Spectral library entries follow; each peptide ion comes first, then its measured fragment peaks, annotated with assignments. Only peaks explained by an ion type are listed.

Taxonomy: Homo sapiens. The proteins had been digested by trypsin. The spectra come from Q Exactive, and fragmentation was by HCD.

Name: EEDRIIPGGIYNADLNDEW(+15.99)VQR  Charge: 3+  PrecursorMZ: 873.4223
186.088	3	int(NA)
212.104	6	int(PGG)
278.114	9	int(YN)
301.114	3	int(NAD)
303.177	18	y2+
325.187	7	int(IPGG)
402.246	12	y3+
530.219	3	b4+
602.293	8	int(PGGIYN)
604.320	14	y4+
622.317	3	b11++
643.304	9	b5+
714.860	12	b13++
715.349	15	y5-H2O+
733.364	15	y5+
738.382	15	b6-H2O+
756.390	100	b6+
848.392	24	y6+
867.738	3	precursor-NH3+++
931.940	11	y16++
945.415	4	y7-NH3+
962.435	52	y7+
967.483	29	b9+
1052.575	14	a10+
1058.478	3	y8-NH3+
1075.514	23	y8+
1080.571	54	b10+
1190.547	37	y9+
1243.627	19	b11+
1261.586	23	y10+
1357.676	4	b12+
1375.635	18	y11+
1538.692	7	y12+
1539.702	9	y12+ 13C
1543.736	10	b14+
P(correct): 90%

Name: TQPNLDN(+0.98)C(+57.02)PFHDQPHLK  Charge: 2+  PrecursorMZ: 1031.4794
212.103	7	b2-H2O+
230.115	11	b2+
235.118	3	int(PH)
325.188	4	int(PNL)
397.255	4	y3+
440.214	13	int(PNLD)
494.309	19	y4+
555.244	3	int(PNLDN(+0.98))
605.348	5	y5-NH3+
622.368	7	y5+
737.386	6	y6+
901.886	6	b15++
907.911	5	y15-H2O++
908.417	16	y15-NH3++
916.925	100	y15++
1022.476	6	precursor-H2O++
1022.970	16	precursor-NH3++
1023.439	9	b9-H2O+
1118.584	23	y9+
1278.607	6	y10+
1393.637	11	y11+
1440.593	7	b12+
1508.652	7	y12+
1568.635	5	b13+
1832.825	16	y15+
P(correct): 98%

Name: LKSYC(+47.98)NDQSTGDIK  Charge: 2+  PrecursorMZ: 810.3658
242.187	42	b2+
260.198	72	y2+
432.246	57	y4+
492.284	14	b4+
533.291	50	y5+
620.326	100	y6+
731.355	16	y7-NH3+
748.383	25	y7+
757.307	18	b6+
863.404	83	y8+
977.453	42	y9+
1128.438	18	y10+
1378.555	15	y12+
P(correct): 90%